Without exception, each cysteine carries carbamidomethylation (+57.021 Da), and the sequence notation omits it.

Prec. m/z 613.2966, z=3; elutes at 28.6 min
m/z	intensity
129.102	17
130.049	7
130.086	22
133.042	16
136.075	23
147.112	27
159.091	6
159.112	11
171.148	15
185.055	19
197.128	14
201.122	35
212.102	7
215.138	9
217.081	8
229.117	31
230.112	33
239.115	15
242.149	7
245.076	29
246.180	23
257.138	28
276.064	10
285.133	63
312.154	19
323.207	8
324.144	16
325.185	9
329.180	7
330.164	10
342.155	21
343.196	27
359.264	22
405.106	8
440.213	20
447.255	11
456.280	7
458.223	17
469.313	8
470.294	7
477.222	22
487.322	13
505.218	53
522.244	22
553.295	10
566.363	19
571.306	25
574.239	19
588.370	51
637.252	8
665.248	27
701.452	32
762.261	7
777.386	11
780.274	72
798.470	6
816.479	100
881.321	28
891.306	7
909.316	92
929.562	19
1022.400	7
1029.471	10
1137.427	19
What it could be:
1. HFGYCDEIDLTQLVK, near certain
Modified residues: only the fixed ones
Monoisotopic mass: 1836.8716 Da
Error: -2.0 ppm
Intensity explained: 83%
Backbone bonds with an ion: 13 of 14
Protein: Lipoamide acyltransferase component of branched-chain alpha-keto acid dehydrogenase complex, mitochondrial (Dbt, P53395)
Cleavage: one end was not made by the enzyme
Order not shown by the fragments: H1-F2
What each peak is: y1-H2O at 129.102, y1-NH3 at 130.086, C(cam) immonium at 133.042, Y immonium at 136.075, y1 at 147.112, internal-LT-H2O at 197.128, internal-ID-CO at 201.122, internal-TQ-H2O at 212.102, internal-LT at 215.138, internal-DE-CO at 217.081, internal-ID at 229.117, internal-TQ at 230.112, internal-QL at 242.149, internal-DE at 245.076, y2 at 246.180, a2 at 257.138, internal-CD at 276.064, b2 at 285.133, internal-DLT-H2O at 312.154, b3-H2O at 324.144, internal-LTQ-H2O at 325.185, internal-DLT at 330.164, b3 at 342.155, internal-LTQ at 343.196, y3 at 359.264, internal-CDE at 405.106, y8-H2O 2+ at 456.280, internal-DLTQ at 458.223, y4-H2O at 469.313, y4-NH3 at 470.294, a4 at 477.222, y4 at 487.322, b4 at 505.218, y5 at 588.370, a5 at 637.252, b5 at 665.248, y6 at 701.452, b6-H2O at 762.261, b6 at 780.274, y7-H2O at 798.470, y7 at 816.479, a7 at 881.321, b7-H2O at 891.306, b7 at 909.316, y8 at 929.562, b8 at 1022.400, b9 at 1137.427

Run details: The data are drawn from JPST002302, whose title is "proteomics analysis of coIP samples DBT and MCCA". In terms of species, the sample is from Mus musculus. The sample: genotype: wild type; treatment: anti-DBT antibody pull-down. Cleavage enzyme: trypsin. Instrument = Q Exactive; fragmentation = HCD.